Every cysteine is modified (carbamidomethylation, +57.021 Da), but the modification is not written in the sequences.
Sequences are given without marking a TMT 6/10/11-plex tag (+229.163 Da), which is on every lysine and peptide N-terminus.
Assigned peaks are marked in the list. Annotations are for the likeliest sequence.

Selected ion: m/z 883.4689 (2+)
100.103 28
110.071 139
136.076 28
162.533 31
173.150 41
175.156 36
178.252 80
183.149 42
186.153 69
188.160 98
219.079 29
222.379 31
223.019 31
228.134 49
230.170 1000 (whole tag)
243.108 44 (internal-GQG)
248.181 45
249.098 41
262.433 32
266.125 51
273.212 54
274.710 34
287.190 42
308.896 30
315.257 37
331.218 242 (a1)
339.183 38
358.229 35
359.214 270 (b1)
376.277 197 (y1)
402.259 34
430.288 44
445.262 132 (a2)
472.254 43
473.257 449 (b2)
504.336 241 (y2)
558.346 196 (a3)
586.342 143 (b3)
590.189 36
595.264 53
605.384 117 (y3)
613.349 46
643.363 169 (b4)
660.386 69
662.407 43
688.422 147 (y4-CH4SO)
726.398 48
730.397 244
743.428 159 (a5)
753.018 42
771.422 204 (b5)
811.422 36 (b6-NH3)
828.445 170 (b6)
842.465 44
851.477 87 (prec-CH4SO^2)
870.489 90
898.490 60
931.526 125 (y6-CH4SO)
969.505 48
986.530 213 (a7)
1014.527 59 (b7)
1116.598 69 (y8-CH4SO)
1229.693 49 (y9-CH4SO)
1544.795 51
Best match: ENLGQGWM(+15.99)TQK (confidence 99%)
Monoisotopic mass: 1764.9234 Da; Precursor mass error: -0.1 ppm; Bond coverage: 10 of 10; Source protein: Epoxide hydrolase 1 (EPHX1, P07099); Location: 376-386; Taxon: Homo sapiens; Neutral mass: 1764.923 Da; Residues the ladder does not order: none

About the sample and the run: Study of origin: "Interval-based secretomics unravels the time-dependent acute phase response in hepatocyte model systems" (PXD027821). The sample material stems from Homo sapiens. The sample: material: secretome (cell culture supernatant). Cleavage enzyme: trypsin. MS used: Q Exactive.